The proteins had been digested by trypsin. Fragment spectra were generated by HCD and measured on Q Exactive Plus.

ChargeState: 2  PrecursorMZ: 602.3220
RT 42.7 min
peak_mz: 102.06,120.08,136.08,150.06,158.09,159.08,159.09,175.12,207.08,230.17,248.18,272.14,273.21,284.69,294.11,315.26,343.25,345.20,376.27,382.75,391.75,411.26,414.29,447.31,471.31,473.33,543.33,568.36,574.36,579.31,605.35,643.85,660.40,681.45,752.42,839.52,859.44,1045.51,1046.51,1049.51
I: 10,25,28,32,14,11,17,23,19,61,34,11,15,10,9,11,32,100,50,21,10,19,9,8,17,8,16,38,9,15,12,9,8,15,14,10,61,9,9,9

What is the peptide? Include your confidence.
  [TMT6plex]-N[Deamidated]FLFYGGR [98%]

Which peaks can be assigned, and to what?
175.12: y1 +R, 859.44: y7, 345.20: b1 +[TMT6plex]-N[Deamidated], 605.35: b3 +FL, 752.42: b4 +F, 158.09: y1-NH3, 272.14: y3-NH3, 120.08: F immonium, 136.08: Y immonium, 230.17: whole tag